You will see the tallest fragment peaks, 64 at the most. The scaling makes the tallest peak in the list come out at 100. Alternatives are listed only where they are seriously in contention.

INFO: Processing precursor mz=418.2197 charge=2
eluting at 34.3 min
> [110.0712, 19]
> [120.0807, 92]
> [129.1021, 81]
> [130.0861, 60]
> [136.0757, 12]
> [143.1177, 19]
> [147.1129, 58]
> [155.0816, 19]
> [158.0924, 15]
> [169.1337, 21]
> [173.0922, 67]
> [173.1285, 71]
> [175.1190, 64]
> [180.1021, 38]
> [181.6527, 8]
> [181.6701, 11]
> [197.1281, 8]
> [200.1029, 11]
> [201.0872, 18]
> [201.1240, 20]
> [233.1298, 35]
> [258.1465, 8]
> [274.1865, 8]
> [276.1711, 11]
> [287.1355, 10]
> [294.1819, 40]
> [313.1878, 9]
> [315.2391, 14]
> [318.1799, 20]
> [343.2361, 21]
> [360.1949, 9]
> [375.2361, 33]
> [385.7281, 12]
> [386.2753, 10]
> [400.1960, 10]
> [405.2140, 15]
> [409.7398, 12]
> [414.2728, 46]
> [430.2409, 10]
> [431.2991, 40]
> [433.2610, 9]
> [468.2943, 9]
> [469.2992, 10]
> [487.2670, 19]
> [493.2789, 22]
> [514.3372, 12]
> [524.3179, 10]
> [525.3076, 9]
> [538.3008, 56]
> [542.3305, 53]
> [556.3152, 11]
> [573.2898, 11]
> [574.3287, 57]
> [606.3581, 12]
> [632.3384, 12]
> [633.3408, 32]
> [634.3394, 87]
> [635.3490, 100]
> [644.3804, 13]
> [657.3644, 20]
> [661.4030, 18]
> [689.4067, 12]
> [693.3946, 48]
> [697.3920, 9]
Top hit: AEPYTVR (98%)
Precursor error: +1.5 ppm | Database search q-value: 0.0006 | From protein: Protein PafB (pafB, P9WIM1) | Residues: 177-183 | Organism: Mycobacterium tuberculosis | Precursor neutral mass: 834.425 Da | Order taken from the database: A1-E2
Matched peaks: 136.0757 is imm Y, 158.0924 is y1-NH3, 173.0922 is a2, 175.1190 is y1, 201.0872 is b2, 274.1865 is y2, 318.1799 is y5++, 375.2361 is y3, 538.3008 is y4, 635.3490 is y5

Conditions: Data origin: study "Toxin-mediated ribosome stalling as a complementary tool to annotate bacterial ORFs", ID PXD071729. Sample species: Mycobacterium tuberculosis H37Rv. Peptides were generated by digestion with trypsin. Analysis was carried out on Orbitrap Eclipse.